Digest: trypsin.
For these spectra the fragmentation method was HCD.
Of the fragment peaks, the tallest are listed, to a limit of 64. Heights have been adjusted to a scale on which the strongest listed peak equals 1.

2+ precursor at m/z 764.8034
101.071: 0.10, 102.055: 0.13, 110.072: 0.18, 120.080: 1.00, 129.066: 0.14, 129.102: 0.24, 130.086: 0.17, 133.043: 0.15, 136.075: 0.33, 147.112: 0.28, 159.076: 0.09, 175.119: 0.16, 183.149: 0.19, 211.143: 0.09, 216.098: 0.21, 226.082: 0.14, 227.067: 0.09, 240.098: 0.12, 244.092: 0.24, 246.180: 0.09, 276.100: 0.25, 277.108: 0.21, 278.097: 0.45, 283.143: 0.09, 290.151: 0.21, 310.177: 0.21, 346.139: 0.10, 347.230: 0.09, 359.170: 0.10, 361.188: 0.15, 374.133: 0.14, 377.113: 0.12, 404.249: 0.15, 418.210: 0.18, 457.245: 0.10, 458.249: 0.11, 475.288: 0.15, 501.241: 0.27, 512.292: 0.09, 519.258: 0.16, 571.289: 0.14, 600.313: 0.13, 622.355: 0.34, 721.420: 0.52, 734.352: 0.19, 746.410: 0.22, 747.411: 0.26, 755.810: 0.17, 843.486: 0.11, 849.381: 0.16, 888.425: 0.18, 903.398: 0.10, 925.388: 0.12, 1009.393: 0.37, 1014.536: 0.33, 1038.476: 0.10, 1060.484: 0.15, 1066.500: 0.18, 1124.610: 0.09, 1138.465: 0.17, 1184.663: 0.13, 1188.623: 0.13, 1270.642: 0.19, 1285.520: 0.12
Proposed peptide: QDFEC(cam)DYNFYK
Reliability: 99%
Other candidates: none
Modified residues: carbamidomethylation on C5; Molecular formula: C69H89N15O23S; Theoretical neutral mass: 1527.5976 Da; Error: -3.5 ppm; Explained intensity: 38%; Backbone bonds with an ion: 8 of 10; Stretches of unproven order: Q1-D2, E4-C5
Fragment assignments: 101.071 is a1 | 102.055 is imm. E | 120.080 is imm. F | 129.102 is y1-18 | 130.086 is y1-17 | 133.043 is imm. C(cam) | 136.075 is imm. Y | 147.112 is y1 | 216.098 is a2 | 226.082 is b2-18 | 227.067 is b2-17 | 244.092 is b2 | 310.177 is y2 | 359.170 is y5-17^2 | 374.133 is b3-17 | 457.245 is y3 | 571.289 is y4 | 734.352 is y5 | 755.810 is p-18^2 | 849.381 is y6 | 1138.465 is y8 | 1285.520 is y9